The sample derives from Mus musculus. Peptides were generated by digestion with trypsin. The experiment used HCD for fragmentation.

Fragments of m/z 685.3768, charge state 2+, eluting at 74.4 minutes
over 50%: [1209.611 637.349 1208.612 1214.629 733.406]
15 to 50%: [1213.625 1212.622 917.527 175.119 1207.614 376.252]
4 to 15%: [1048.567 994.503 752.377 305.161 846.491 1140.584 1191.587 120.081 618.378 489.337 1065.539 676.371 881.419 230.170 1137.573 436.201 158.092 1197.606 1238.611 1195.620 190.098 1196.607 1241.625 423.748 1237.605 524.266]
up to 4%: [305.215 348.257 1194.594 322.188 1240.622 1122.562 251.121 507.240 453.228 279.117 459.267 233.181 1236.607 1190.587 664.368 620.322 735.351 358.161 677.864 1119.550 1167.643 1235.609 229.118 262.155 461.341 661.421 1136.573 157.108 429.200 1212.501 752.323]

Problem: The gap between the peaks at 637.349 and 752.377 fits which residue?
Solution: Observed 115.028, residue mass 115.027, matched to aspartate (D).

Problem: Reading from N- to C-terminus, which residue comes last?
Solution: R = arginine.

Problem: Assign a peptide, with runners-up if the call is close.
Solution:
  [+304.2071]-ALEDLAMFR | secure, 99%

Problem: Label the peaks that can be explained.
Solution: y5 at 637.349, b4 at 733.406, b6 at 917.527, y1 at 175.119, b1 at 376.252, b7 at 1048.567, y8 at 994.503, y6 at 752.377, y2-NH3 at 305.161, b5 at 846.491, imm F at 120.081, b3 at 618.378, b2 at 489.337, p-H2O 2+ at 676.371, y7 at 881.419, y3-NH3 at 436.201, y1-NH3 at 158.092, y4 at 524.266, intact tag at 305.215, a1 at 348.257, y2 at 322.188, int(MF-CO) at 251.121, y4-NH3 at 507.240, y3 at 453.228, int(MF) at 279.117, y5-NH3 at 620.322, y6-NH3 at 735.351, int(LED) at 358.161, int(DL) at 229.118, a2 at 461.341, y1-H2O at 157.108, int(EDLA) at 429.200

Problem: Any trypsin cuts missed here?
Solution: Missed cleavages: none.

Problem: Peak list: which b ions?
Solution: b1, b2, b3, b4, b5, b6 and b7.

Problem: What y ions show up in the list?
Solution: y1, y2, y3, y4, y5, y6, y7 and y8.